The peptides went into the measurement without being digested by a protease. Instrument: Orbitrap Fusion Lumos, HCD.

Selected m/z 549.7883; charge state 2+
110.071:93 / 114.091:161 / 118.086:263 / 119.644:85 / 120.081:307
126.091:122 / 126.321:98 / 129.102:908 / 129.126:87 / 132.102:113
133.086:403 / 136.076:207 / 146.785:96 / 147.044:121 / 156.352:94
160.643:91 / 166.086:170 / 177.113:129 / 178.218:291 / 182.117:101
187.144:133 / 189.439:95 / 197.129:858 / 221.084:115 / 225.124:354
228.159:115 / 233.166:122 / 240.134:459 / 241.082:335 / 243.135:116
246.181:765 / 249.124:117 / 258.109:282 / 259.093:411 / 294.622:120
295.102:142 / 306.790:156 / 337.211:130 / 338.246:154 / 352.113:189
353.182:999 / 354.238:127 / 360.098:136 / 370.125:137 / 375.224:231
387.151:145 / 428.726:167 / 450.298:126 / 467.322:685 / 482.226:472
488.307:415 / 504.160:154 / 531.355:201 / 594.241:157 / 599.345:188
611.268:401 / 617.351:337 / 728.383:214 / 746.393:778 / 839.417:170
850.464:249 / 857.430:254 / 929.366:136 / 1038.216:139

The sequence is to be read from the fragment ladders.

Since the precursor at m/z 549.7883 has charge 2+, its neutral mass is 1097.562 Da.

y series, read from the C-terminus, starting from water plus a proton (19.018):
y1 118.086: +99.068 = V
y2 246.181: +128.095 = K
y3 375.224: +129.043 = E
y4 488.307: +113.083 = L/I
y5 617.351: +129.044 = E
y6 746.393: +129.042 = E
MH+ - last y ion: 352.18 = an unread stretch

b series, read from the N-terminus, beginning at a proton (1.007):
b? 225.124: +224.117 = an unread stretch
b? 353.182: +128.058 = Q
b? 482.226: +129.044 = E
b? 611.268: +129.042 = E

That gives [gap 224.117]QEELEKV; these steps do not settle the rest. Each L may be isoleucine.

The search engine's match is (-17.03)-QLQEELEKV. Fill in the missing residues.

Gap 224.117 -> (-17.03)-QL (224.116)
The peptide's calculated mass is 1097.560 Da.

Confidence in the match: 99%
Ions assigned: 118.086 is y1, 197.129 is a2, 225.124 is b2, 241.082 is int(EE-18), 243.135 is int(EL), 246.181 is y2, 258.109 is int(QE), 259.093 is int(EE), 353.182 is b3, 375.224 is y3, 387.151 is int(QEE), 428.726 is y7-18^2, 482.226 is b4, 488.307 is y4, 594.241 is b5-17, 599.345 is y5-18, 611.268 is b5, 617.351 is y5, 728.383 is y6-18, 746.393 is y6, 857.430 is y7-17